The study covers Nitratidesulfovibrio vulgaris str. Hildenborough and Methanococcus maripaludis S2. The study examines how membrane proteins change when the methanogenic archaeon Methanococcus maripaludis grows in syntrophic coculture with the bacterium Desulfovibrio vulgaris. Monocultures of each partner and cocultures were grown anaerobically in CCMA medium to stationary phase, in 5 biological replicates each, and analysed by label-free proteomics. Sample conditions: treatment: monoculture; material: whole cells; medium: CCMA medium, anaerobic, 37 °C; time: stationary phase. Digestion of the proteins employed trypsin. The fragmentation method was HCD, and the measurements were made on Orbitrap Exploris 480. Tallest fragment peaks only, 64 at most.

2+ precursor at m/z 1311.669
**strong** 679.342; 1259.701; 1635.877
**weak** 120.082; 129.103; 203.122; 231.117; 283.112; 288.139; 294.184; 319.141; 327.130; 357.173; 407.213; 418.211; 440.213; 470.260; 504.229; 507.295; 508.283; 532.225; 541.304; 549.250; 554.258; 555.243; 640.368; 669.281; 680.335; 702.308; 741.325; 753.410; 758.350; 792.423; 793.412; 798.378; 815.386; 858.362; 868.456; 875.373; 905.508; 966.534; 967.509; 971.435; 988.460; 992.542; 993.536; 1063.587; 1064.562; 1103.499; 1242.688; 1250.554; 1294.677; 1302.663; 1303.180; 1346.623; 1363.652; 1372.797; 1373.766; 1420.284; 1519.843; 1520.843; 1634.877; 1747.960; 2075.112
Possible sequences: {"MVGFNPDNIDFIPVASLLGDNVFK": 0.99}
Monoisotopic mass: 2621.3200 Da
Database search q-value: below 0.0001
Protein: Elongation factor 1-alpha (tuf, Q6LXI1)
Taxon: Methanococcus maripaludis
Observed mass: 2621.323 Da
Marked peaks:
- 120.082: imm(F)
- 129.103: y_1-H2O
- 203.122: a_2
- 231.117: b_2
- 288.139: b_3
- 294.184: y_2
- 319.141: int. GFN
- 327.130: int. NPD
- 418.211: int. VGFN
- 440.213: int. PDNI
- 507.295: y_4
- 532.225: b_5-NH3
- 549.250: b_5
- 555.243: int. PDNID
- 679.342: y_6
- 702.308: int. PDNIDF
- 792.423: y_7
- 875.373: b_8
- 905.508: y_8
- 971.435: b_9-NH3
- 988.460: b_9
- 992.542: y_9
- 1063.587: y_10
- 1103.499: b_10
- 1242.688: y_12-NH3
- 1250.554: b_11
- 1259.701: y_12
- 1302.663: p-H2O^2
- 1303.180: p-NH3^2
- 1346.623: b_12-NH3
- 1363.652: b_12
- 1372.797: y_13
- 1519.843: y_14
- 1520.843: y_14 13C
- 1634.877: y_15
- 1635.877: y_15 13C
- 1747.960: y_16